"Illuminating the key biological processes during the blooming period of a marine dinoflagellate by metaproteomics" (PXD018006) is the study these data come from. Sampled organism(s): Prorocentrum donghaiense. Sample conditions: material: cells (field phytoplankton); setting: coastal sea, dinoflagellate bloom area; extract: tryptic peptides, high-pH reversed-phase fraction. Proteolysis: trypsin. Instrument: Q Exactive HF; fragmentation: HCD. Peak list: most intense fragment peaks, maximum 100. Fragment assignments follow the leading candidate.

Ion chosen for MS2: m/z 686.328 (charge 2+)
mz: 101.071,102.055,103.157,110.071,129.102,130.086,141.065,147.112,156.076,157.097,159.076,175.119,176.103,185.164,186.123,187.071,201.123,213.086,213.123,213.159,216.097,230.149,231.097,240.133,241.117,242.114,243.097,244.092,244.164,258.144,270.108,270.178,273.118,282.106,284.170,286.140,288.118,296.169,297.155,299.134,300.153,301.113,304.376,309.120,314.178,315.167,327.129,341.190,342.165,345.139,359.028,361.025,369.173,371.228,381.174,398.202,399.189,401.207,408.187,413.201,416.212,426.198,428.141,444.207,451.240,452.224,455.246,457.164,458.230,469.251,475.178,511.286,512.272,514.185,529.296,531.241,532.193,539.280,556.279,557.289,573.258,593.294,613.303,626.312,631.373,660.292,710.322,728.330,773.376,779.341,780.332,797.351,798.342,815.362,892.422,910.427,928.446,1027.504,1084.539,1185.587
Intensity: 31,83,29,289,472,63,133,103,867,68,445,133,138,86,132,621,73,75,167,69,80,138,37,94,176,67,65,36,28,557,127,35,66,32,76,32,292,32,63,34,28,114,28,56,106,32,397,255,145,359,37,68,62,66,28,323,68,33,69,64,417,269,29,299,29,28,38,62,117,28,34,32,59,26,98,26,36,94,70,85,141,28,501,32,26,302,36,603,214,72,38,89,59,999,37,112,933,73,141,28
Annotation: 156.076 [y_1 +H], 284.170 [y_2 +K], 341.190 [y_3 +G], 469.251 [y_4 +Q], 556.279 [y_5 +S], 613.303 [y_6 +G], 728.330 [y_7 +D], 815.362 [y_8 +S], 408.187 [y_8(2+)], 928.446 [y_9 +L], 1027.504 [y_10 +V], 1084.539 [y_11 +G], 1185.587 [y_12 +T], 593.294 [y_12(2+)], 187.071 [b_2 +GE], 288.118 [b_3 +T], 345.139 [b_4 +G], 444.207 [b_5 +V], 557.289 [b_6 +L], 451.240 [y_4-H2O], 452.224 [y_4-NH3], 710.322 [y_7-H2O], 797.351 [y_8-H2O], 798.342 [y_8-NH3], 910.427 [y_9-H2O], 270.108 [b_3-H2O], 327.129 [b_4-H2O], 426.198 [b_5-H2O], 539.280 [b_6-H2O], 626.312 [b_7-H2O], 159.076 [a_2], 416.212 [a_5], 529.296 [a_6], 129.102 [int. GV-CO], 157.097 [int. GV], 185.164 [int. VL-CO], 186.123 [int. GK], 201.123 [int. LS], 213.086 [int. ET-H2O], 213.159 [int. VL], 216.097 [int. SQ], 231.097 [int. ET], 240.133 [int. TGV-H2O], 258.144 [int. TGV], 270.178 [int. GVL], 273.118 [int. GSQ], 371.228 [int. TGVL], 101.071 [immonium Q], 102.055 [immonium E], 110.071 [immonium H]
Proposed sequence: GETGVLSDGSQGKH
Confidence in the match: secure, 99%
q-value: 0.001
Measured neutral mass: 1370.641 Da
Residues whose order the peaks leave open: G1-E2